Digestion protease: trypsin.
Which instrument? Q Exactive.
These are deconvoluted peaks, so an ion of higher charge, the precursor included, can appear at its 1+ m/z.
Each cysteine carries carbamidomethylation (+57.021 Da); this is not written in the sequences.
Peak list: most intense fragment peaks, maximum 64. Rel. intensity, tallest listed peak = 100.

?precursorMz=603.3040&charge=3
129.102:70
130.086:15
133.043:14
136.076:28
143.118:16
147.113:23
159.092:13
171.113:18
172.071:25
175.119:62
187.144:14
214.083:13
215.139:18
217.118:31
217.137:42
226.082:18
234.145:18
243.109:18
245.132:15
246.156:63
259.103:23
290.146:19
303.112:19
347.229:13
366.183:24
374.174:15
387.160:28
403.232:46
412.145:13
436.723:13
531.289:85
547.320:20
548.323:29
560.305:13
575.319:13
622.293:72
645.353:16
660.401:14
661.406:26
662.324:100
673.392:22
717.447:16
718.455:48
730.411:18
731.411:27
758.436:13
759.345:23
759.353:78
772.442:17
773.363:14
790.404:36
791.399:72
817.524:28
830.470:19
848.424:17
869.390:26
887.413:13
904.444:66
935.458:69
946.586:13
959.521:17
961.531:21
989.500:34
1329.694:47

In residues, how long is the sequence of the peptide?
Peptide length = 15 residues.

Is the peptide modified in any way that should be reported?
No modifications to list.

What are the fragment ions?
175.12 y(1), 290.15 y(2), 403.23 y(3), 531.29 y(4), 662.32 y(5), 904.44 y(7), 791.40 b(7), 773.36 y(6)-NH3, 887.41 y(7)-NH3, 136.08 immonium Y

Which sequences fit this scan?
IKEYEAGINQMQLDR [99%]

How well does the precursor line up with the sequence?
Calculated m/z: 603.3051; error: -1.8 ppm.